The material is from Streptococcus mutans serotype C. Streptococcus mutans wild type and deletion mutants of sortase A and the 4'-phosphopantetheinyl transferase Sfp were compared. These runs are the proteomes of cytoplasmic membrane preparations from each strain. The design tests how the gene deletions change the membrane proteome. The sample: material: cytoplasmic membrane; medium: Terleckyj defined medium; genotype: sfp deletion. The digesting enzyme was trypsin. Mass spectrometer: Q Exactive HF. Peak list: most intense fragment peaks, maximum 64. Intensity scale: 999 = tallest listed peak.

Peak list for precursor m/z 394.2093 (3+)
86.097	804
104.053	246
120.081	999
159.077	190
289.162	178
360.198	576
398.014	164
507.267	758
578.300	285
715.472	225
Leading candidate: GTMLSIAFANR (confidence 0.99)
Modifications: none
Molecular formula: C51H85N15O15S
Error: -0.8 ppm
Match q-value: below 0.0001
Source protein: Fe-S cluster assembly protein SufB (sufB, A0AAX1K1K6)
Marked peaks:
86.097	804 = imm(L/I)
104.053	246 = imm(M)
120.081	999 = imm(F)
159.077	190 = b_2
289.162	178 = y_2
360.198	576 = y_3
398.014	164 = n/a
507.267	758 = y_4
578.300	285 = y_5
715.472	225 = n/a